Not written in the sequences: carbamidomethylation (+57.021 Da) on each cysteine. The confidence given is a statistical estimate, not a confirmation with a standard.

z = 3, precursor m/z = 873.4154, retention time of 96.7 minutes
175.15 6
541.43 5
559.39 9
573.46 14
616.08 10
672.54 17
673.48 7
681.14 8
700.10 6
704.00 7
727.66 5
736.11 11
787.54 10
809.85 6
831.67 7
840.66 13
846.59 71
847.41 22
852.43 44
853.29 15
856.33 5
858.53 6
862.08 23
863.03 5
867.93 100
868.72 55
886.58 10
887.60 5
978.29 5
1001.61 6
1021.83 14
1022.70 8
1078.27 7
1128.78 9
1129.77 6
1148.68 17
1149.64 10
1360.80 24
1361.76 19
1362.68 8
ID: QSM[Oxidation]TLSSEVQIPDFDVDLGTILR with a calcium ion in place of two protons (+37.947 Da); the site is not settled
Confidence in the match: good, 90%
Peak annotations: y1 (175.15) | y5-H2O (541.43) | y5 (559.39) | b10++ (573.46) | y6 (672.54) | y6 13C (673.48) | y12++ (681.14) | b13++ (736.11) | y7 (787.54) | y8 (886.58) | y8 13C (887.60) | y17++ (978.29) | y9 (1001.61) | y18++ or b18-H2O++ (1021.83) | y19++ (1078.27) | y20++ (1128.78) | y10 (1148.68) | y10 13C (1149.64) | y12 (1360.80) | y12 13C (1361.76)

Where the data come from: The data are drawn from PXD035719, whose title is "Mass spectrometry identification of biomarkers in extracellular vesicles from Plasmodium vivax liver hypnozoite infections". Enzyme used for proteolysis: trypsin. Spectra were recorded on Orbitrap Fusion Lumos using HCD fragmentation. Fragment masses are of low resolution, good to about 0.5 m/z.